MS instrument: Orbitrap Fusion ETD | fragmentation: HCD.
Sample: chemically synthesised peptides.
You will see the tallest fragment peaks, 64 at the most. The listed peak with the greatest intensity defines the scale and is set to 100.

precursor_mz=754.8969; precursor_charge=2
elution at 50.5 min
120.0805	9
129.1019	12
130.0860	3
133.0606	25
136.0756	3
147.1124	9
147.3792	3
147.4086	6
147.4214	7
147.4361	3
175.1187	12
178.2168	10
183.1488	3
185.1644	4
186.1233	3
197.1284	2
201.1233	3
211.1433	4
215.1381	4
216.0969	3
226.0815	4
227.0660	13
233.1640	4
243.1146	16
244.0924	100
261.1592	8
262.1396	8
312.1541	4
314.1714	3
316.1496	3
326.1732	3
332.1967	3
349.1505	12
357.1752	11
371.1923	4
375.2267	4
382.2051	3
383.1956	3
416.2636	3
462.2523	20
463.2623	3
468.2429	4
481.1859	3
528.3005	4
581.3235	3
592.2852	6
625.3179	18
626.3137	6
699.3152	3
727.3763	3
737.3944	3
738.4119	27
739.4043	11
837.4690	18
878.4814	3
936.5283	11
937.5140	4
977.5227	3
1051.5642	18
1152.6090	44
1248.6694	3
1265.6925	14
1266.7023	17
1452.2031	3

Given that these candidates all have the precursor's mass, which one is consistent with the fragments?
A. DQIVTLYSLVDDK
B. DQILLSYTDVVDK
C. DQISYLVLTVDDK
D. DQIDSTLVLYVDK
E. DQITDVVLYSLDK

Option: E; peptide: DQITDVVLYSLDK. Compare the matched b and y ions: 6 for A, 6 for B, 6 for C, 6 for D and 13 for E.

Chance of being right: 99%
Fragment ions: 129.1019 is y(1)-H2O, 130.0860 is y(1)-NH3, 136.0756 is immonium Y, 147.1124 is y(1), 197.1284 is IT-H2O internal, 201.1233 is SL internal, 215.1381 is IT internal, 216.0969 is a(2), 226.0815 is b(2)-H2O, 227.0660 is b(2)-NH3, 244.0924 is b(2), 262.1396 is y(2), 314.1714 is DVV internal, 316.1496 is TDV internal, 357.1752 is b(3), 375.2267 is y(3), 462.2523 is y(4), 463.2623 is y(4) isotope, 625.3179 is y(5), 626.3137 is y(5) isotope, 738.4119 is y(6), 739.4043 is y(6) isotope, 837.4690 is y(7), 936.5283 is y(8), 1051.5642 is y(9), 1152.6090 is y(10), 1248.6694 is y(11)-NH3, 1265.6925 is y(11), 1266.7023 is y(11) isotope